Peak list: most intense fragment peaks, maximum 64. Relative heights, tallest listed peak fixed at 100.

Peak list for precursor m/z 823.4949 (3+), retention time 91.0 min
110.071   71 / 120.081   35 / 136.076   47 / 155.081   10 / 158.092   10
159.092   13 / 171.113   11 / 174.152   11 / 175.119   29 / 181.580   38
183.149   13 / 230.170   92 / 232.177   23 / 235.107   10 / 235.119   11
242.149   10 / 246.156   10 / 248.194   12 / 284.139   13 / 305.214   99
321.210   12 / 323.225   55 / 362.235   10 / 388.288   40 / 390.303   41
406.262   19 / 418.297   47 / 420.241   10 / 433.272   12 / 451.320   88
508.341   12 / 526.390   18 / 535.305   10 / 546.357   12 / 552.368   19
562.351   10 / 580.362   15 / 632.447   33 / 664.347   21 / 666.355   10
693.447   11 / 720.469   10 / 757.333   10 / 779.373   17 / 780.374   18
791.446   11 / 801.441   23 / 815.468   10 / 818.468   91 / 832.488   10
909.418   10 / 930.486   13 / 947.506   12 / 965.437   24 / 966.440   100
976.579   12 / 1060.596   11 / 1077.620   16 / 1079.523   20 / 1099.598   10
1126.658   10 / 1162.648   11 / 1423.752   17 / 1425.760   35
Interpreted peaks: 451.32 -> y1 +K[TMTpro] | 580.36 -> y2 +E | 693.45 -> y3 +I | 976.58 -> y5 +PW | 818.47 -> b4 | 947.51 -> b5 +E | 1060.60 -> b6 +L | 562.35 -> y2-H2O | 801.44 -> b4-NH3 | 930.49 -> b5-NH3 | 159.09 -> imm(W) | 305.21 -> tag ion
Proposed peptide: [TMTpro]-RELDELK[TMTpro]PWIEK[TMTpro]
Confidence in the match: 99%
Mods: a TMTpro tag on the N-terminus, a TMTpro tag on K7 and a TMTpro tag on K12
Elemental formula: C95[13C]21H189N21[15N]6O30
Calculated monoisotopic mass: 2467.4620 Da
Mass error: +0.3 ppm
Bonds covered: 7 of 11
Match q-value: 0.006
Protein match: U4/U6 small nuclear ribonucleoprotein Prp3 (Prpf3, Q922U1)
Residues the ladder does not order: R1-D4, P8-W9

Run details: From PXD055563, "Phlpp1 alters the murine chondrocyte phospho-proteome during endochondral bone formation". This one is from Mus musculus. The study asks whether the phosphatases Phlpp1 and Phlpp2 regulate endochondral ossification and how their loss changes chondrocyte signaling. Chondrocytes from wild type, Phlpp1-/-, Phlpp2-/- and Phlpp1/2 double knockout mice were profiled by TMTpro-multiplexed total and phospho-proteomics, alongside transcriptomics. Sample conditions: material: chondrocytes; extract: total protein (unenriched); fraction: 08. Enzyme: trypsin. Run on Orbitrap Fusion Lumos.